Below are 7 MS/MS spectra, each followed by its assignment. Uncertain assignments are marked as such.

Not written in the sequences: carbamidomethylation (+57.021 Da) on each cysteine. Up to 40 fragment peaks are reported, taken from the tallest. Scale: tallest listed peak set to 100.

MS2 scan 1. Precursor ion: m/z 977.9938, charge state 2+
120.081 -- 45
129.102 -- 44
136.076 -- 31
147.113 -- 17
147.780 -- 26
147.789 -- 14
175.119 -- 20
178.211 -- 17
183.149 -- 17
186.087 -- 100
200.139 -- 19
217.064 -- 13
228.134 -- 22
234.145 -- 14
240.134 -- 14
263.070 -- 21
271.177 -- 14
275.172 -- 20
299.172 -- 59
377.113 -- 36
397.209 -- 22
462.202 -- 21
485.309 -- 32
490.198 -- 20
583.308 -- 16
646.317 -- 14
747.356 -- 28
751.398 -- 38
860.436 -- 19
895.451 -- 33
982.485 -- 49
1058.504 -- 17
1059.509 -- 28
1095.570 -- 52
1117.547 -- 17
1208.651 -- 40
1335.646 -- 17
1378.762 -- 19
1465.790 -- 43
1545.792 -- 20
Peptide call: N(+0.98)M(+15.99)NISGIILSGSPASVYSK
Certainty: 0.95
Mods: deamidation on N1 and oxidation on M2; Elemental formula: C84H139N21O30S; Calculated monoisotopic mass: 1953.9717 Da; Precursor neutral mass: 1953.973 Da
Fragment assignments: y1-H2O at 129.102; immonium Y at 136.076; y1 at 147.113; internal NI-CO at 200.139; internal NI at 228.134; y2 at 234.145; b2 at 263.070; b3 at 377.113; y3 at 397.209; a4 at 462.202; b4 at 490.198; y5 at 583.308; y7 at 751.398; y9 at 895.451; y10 at 982.485; y11 at 1095.570; b11 at 1117.547; y12 at 1208.651; y14 at 1378.762; y15 at 1465.790

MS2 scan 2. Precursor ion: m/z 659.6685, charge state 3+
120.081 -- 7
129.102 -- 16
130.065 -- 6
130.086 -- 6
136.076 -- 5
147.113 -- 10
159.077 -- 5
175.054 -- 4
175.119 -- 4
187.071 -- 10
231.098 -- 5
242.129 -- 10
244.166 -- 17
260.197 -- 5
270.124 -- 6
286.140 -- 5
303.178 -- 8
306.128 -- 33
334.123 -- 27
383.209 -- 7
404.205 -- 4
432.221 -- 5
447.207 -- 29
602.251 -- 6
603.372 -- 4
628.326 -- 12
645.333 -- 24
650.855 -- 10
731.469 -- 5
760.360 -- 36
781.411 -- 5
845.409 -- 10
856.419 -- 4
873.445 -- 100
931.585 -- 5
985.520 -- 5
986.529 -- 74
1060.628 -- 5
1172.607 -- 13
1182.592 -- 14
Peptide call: no confident match
Precursor neutral mass: 1975.984 Da

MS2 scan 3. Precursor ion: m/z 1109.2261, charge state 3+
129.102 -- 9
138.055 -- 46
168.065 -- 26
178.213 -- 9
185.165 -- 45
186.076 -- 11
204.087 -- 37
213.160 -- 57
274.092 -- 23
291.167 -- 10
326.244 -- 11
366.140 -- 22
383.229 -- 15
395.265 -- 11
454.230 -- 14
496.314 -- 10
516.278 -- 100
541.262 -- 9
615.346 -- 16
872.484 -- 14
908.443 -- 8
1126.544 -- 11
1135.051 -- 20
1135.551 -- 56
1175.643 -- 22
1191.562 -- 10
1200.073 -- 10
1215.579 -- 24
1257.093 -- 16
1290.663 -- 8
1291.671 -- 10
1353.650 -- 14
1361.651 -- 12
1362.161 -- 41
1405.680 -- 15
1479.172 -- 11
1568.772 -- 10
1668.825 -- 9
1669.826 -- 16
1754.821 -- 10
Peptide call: VIISTSPINEPNNFQTN(+0.98)YDGFVKEVPQGSK picked at isotope +2
Certainty: 0.70
Other contenders: VIISTSPINEPNN(+0.98)FQTNYDGFVKEVPQGSK picked at isotope +2 (0.10); VIISTSPINEPN(+0.98)NFQTNYDGFVKEVPQGSK picked at isotope +2 (0.10)
These differ only in where the modification sits.
Precursor neutral mass: 3324.656 Da (M+2 peak)
Fragment assignments, assuming the first: y1-H2O at 129.102; a2 at 185.165; b2 at 213.160; y3 at 291.167; b3 at 326.244; b4-H2O at 395.265; internal PINE at 454.230; b5-H2O at 496.314; y5 at 516.278; y6 at 615.346; y8 at 872.484; y20-H2O^2 at 1126.544; y20^2 at 1135.551; y11 at 1175.643; y21-NH3^2 at 1191.562; y21^2 at 1200.073; y22^2 at 1257.093; y12 at 1290.663; y12 isotope at 1291.671; y24-NH3^2 at 1353.650; y24^2 at 1362.161; y25^2 at 1405.680; y14 at 1568.772; y15 at 1669.826

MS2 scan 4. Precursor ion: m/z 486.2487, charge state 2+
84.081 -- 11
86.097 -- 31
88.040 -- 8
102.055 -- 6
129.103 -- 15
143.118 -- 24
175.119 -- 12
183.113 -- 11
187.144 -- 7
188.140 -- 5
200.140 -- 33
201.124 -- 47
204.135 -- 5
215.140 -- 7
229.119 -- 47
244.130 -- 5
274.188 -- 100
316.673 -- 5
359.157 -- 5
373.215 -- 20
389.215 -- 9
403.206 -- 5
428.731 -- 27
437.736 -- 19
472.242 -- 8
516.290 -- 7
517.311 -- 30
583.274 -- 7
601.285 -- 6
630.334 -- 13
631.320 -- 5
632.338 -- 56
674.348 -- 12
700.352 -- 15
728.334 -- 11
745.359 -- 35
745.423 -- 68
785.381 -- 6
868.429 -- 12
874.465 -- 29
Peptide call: no peptide assigned
Precursor neutral mass: 970.483 Da

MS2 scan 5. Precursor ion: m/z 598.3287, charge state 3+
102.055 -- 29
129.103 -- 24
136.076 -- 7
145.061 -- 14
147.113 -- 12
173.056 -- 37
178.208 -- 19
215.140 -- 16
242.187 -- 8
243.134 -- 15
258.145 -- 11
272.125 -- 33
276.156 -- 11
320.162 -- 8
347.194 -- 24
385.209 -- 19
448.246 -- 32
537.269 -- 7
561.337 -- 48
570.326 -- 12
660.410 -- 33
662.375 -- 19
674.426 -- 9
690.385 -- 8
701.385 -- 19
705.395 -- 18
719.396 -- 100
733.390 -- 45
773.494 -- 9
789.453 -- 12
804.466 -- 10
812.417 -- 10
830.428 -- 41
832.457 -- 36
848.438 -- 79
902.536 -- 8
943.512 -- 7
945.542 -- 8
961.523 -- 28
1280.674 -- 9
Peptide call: (+42.01)-EVLKGYVLEGTLTAEK picked at isotope +1
Certainty: 0.99
Mods: acetylation on the N-terminus; Elemental formula: C81H134N18O27; Calculated monoisotopic mass: 1790.9666 Da; Precursor neutral mass: 1791.964 Da (M+1 peak)
Fragment assignments: immonium E at 102.055; y1-H2O at 129.103; immonium Y at 136.076; y1 at 147.113; internal TL at 215.140; internal LK at 242.187; a2 at 243.134; y2-H2O at 258.145; y2 at 276.156; internal GYV at 320.162; y3 at 347.194; y4 at 448.246; y6 at 662.375; y7-H2O at 701.385; y7 at 719.396; y8-H2O at 830.428; y8 at 848.438; y9-H2O at 943.512; y9 at 961.523; y12 at 1280.674

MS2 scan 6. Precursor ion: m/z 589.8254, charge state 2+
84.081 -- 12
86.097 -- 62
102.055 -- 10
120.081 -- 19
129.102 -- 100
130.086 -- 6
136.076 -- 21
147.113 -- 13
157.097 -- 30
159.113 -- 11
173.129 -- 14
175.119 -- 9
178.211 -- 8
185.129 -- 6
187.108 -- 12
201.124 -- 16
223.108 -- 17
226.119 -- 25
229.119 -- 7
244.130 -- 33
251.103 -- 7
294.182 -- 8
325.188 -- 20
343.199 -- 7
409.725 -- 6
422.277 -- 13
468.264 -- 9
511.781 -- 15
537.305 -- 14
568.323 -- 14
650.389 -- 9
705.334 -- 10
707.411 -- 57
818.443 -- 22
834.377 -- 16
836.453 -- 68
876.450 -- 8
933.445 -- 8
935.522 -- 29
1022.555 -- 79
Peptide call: (+42.01)-ISVEGIDKFK picked at isotope +1
Certainty: 0.90
Mods: acetylation on the N-terminus; Elemental formula: C54H88N12O17; Calculated monoisotopic mass: 1176.6390 Da; Precursor neutral mass: 1177.636 Da (M+1 peak)
Fragment assignments: immonium K-NH3 at 84.081; immonium L/I at 86.097; immonium E at 102.055; immonium F at 120.081; y1-H2O at 129.102; y1-NH3 at 130.086; y1 at 147.113; internal SV-CO at 159.113; internal SV at 187.108; internal VE-CO at 201.124; internal VE at 229.119; internal DK at 244.130; y2 at 294.182; y7-H2O^2 at 409.725; y3 at 422.277; y8^2 at 468.264; y9^2 at 511.781; y4 at 537.305; y5 at 650.389; y6 at 707.411; y7-H2O at 818.443; y7 at 836.453; y8 at 935.522; y9 at 1022.555

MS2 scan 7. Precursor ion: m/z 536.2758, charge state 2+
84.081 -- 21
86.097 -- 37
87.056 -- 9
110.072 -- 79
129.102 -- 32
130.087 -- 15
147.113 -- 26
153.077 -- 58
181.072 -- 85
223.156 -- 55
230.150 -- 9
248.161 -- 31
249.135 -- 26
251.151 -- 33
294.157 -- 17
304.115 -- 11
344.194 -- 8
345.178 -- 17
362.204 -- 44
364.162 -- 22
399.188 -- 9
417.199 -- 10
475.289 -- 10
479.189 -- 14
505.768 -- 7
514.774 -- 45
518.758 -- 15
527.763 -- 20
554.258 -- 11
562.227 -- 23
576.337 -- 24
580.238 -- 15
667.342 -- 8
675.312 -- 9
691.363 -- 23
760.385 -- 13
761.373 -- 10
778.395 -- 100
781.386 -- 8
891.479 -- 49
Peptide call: (+42.01)-HISDTINTK picked at isotope +1
Certainty: 0.90
Mods: acetylation on the N-terminus; Elemental formula: C45H75N13O17; Calculated monoisotopic mass: 1069.5404 Da; Precursor neutral mass: 1070.537 Da (M+1 peak)
Fragment assignments: immonium K-NH3 at 84.081; immonium L/I at 86.097; immonium N at 87.056; immonium H at 110.072; y1-H2O at 129.102; y1-NH3 at 130.087; y1 at 147.113; y2-H2O at 230.150; y2 at 248.161; internal SDT at 304.115; y3-H2O at 344.194; y3-NH3 at 345.178; y3 at 362.204; internal ISDT at 417.199; y4 at 475.289; y5 at 576.337; y6 at 691.363; y7-H2O at 760.385; y7-NH3 at 761.373; y7 at 778.395; y8 at 891.479

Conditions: Origin (species): Borreliella burgdorferi.